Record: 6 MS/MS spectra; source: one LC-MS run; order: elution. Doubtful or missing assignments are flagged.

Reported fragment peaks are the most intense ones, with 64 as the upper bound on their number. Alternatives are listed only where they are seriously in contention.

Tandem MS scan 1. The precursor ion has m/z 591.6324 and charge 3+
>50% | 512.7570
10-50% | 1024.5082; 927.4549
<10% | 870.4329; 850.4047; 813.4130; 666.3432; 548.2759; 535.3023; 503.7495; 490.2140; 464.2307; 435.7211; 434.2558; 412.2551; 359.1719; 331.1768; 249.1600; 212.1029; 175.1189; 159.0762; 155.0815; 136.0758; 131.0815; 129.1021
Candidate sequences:
1. YLDKNPGGYCHIPPAK (60%)
What each peak is: 412.2551 y4, 136.0758 imm. Y, 129.1021 y1-H2O, 249.1600 a2
Likely interfering peptide: SAPGGFMTMKR (2+), giving 159.0762 b2, 175.1189 y1, 434.2558 y3, 535.3023 y4, 666.3432 y5, 813.4130 y6, 870.4329 y7, 927.4549 y8, 1024.5082 y9

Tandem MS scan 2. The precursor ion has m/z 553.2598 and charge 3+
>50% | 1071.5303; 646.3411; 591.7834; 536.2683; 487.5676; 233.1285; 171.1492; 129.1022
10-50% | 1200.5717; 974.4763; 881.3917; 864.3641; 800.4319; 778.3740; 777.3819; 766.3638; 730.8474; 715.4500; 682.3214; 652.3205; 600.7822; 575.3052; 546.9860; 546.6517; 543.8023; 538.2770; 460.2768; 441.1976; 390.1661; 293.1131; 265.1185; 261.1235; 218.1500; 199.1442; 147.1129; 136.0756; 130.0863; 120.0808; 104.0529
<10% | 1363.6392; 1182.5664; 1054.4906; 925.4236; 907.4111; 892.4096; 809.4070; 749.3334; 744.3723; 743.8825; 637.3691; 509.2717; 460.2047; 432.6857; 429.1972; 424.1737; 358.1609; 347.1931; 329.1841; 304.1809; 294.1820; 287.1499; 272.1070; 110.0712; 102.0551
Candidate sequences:
1. FRYANNDMADLEAK (99%)
What each peak is: 646.3411 y6, 129.1022 y1-H2O, 881.3917 b7, 575.3052 y5, 652.3205 b5, 777.3819 y7, 136.0756 imm. Y, 104.0529 imm. M, 120.0808 imm. F, 147.1129 y1, 218.1500 y2, 460.2768 y4, 864.3641 b7-NH3, 538.2770 b4, 130.0863 y1-NH3, 766.3638 b6, 441.1976 b7++, 432.6857 b7-NH3++, 329.1841 y3-H2O, 287.1499 b2-NH3, 347.1931 y3, 429.1972 ADLE internal, 102.0551 imm. E, 304.1809 b2, 892.4096 y8, 749.3334 b6-NH3, 358.1609 DLE internal

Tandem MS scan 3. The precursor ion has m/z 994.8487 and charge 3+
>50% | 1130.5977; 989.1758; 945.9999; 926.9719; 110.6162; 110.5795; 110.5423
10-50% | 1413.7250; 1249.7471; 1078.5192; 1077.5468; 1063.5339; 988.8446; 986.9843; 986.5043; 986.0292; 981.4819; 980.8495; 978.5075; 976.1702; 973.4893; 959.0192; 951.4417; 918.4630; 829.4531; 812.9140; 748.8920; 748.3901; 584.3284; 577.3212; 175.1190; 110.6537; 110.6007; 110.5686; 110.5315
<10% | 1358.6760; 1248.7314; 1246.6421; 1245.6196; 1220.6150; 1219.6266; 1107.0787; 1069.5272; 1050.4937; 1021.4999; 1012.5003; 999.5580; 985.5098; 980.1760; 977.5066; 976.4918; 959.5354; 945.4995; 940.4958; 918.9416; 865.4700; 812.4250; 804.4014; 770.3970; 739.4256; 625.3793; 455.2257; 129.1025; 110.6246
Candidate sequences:
1. RALHYEIQRQAEELDMGIPQIQSTR (99%)
What each peak is: 926.9719 b15++, 989.1758 precursor-NH3+++, 1130.5977 y10, 829.4531 y7, 1077.5468 b18++, 175.1190 y1, 986.5043 y17++, 748.8920 b12++ isotope, 988.8446 precursor-H2O+++, 812.9140 b13++, 584.3284 b9++, 918.4630 b15-NH3++, 748.3901 b12++, 1413.7250 y24++, 1107.0787 y19++, 977.5066 y17-H2O++, 865.4700 b7-H2O, 770.3970 b6, 999.5580 y9, 812.4250 y7-NH3, 1012.5003 b17-NH3++, 1246.6421 b21++, 1245.6196 y11, 804.4014 b13-NH3++

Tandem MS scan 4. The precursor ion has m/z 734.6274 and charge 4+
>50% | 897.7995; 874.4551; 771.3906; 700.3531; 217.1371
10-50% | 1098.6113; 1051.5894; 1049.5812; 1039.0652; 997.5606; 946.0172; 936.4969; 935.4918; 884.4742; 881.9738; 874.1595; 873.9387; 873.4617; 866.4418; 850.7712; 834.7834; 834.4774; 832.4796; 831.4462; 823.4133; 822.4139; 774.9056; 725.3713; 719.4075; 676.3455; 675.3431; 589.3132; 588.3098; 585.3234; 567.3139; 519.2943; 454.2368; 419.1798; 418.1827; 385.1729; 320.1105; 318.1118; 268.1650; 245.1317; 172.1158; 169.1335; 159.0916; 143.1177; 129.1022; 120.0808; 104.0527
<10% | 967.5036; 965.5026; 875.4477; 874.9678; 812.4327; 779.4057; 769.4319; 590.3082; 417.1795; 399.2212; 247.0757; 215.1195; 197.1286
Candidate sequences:
1. MIAADEDIWKTLVPEEAHRSALHFR (90%)
What each peak is: 897.7995 y23+++, 217.1371 a2, 725.3713 y12++, 881.9738 y15++, 1039.0652 y17++, 935.4918 y24+++, 946.0172 y16++, 245.1317 b2, 873.4617 y15-NH3++, 104.0527 imm. M, 159.0916 imm. W, 774.9056 y13++, 120.0808 imm. F, 831.4462 y14++, 588.3098 y15+++

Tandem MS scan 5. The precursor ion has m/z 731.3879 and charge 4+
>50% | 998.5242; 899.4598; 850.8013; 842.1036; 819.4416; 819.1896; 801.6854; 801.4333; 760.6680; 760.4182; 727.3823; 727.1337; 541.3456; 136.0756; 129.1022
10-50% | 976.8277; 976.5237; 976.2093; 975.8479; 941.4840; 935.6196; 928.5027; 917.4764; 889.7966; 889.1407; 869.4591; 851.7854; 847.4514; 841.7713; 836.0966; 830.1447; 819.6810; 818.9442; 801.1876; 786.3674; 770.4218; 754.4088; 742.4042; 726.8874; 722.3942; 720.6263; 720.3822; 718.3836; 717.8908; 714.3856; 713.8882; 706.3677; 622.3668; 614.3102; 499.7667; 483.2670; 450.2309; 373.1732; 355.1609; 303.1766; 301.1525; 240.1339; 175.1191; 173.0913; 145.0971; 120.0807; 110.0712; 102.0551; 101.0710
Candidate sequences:
1. EKDPSLSGEDVREGLVAVISVKMPNPR (90%)
What each peak is: 727.3823 precursor-NH3++++ isotope, 850.8013 y24+++, 727.1337 precursor-NH3++++, 240.1339 b2-H2O, 726.8874 precursor-H2O++++, 742.4042 y6, 614.3102 y5, 622.3668 y17+++, 928.5027 y8, 889.1407 y25+++, 373.1732 b3, 483.2670 y4, 941.4840 b18++, 175.1191 y1, 770.4218 b22+++, 355.1609 b3-H2O, 102.0551 a1

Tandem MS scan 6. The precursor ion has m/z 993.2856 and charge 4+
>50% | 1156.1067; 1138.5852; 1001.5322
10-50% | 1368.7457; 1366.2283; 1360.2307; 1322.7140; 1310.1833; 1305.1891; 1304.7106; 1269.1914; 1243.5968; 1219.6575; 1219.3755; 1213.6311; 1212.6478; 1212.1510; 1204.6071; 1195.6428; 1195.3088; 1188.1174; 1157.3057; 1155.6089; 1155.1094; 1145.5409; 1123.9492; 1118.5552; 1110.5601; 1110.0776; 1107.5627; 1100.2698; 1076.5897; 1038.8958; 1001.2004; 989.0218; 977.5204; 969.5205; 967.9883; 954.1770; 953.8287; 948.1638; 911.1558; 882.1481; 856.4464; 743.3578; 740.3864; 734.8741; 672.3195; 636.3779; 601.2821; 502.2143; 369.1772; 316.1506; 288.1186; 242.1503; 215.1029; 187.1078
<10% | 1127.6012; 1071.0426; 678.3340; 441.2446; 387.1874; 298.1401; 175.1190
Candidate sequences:
1. DVTADVAALLAAQSPSVQKEFEQGKDVGSIRTLQLER (90%)
What each peak is: 1001.5322 y27+++ isotope, 1001.2004 y27+++, 1038.8958 y28+++, 1123.9492 y31+++, 977.5204 y26+++, 187.1078 a2, 1076.5897 y29+++, 1100.2698 y30+++, 1195.6428 y33+++ isotope, 1368.7457 y12-H2O, 1322.7140 y23++, 502.2143 b5, 242.1503 LQ internal, 911.1558 y24+++, 743.3578 b8, 215.1029 b2, 636.3779 y11++, 1366.2283 y24++, 288.1186 TAD internal, 882.1481 y23+++, 316.1506 b3, 601.2821 b6, 856.4464 b9, 672.3195 b7, 953.8287 y25+++, 369.1772 b4-H2O, 969.5205 b10, 1195.3088 y33+++, 989.0218 precursor-NH3++++, 298.1401 b3-H2O, 387.1874 b4, 175.1190 y1

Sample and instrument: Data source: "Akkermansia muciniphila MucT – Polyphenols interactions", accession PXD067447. Sample origin: Akkermansia muciniphila ATCC BAA-835. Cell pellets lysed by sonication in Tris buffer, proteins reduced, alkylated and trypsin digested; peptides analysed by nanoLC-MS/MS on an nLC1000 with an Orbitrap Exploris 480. The sample: strain: MucT (ATCC BAA-835); material: cells; medium: basal medium; treatment: vehicle control; time: 21 h. Enzymatic digestion was performed using trypsin. How were the spectra acquired? On Orbitrap Exploris 480, using HCD.